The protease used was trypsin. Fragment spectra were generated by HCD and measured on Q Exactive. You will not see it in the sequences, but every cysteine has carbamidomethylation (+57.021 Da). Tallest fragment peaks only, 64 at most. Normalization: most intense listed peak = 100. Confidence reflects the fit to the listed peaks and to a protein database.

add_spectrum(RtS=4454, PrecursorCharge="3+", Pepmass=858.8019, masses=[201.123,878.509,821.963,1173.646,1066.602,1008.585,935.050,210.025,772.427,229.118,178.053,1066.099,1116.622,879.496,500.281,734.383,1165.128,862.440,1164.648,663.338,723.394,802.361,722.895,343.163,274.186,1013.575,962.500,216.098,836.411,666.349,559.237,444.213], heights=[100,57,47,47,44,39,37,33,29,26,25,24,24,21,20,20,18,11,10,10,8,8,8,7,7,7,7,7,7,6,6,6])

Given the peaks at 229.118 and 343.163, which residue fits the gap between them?
The distance between the peaks is 114.045, which fits the residue mass of asparagine (N), 114.043.

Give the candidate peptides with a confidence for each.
{"DINTDFLLVVLRDVVQAYPEVR": "secure"}

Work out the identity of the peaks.
274.186 → y2
500.281 → y4
663.338 → y5
734.383 → y6
862.440 → y7
666.349 → y11++
722.895 → y12++
772.427 → y13++
821.963 → y14++
878.509 → y15++
935.050 → y16++
1008.585 → y17++
1066.099 → y18++
1116.622 → y19++
1173.646 → y20++
229.118 → b2
343.163 → b3
444.213 → b4
559.237 → b5
1164.648 → y20-H2O++
1165.128 → y20-NH3++
802.361 → b7-NH3
201.123 → a2
216.098 → NT internal
723.394 → y12++ isotope
1066.602 → y18++ isotope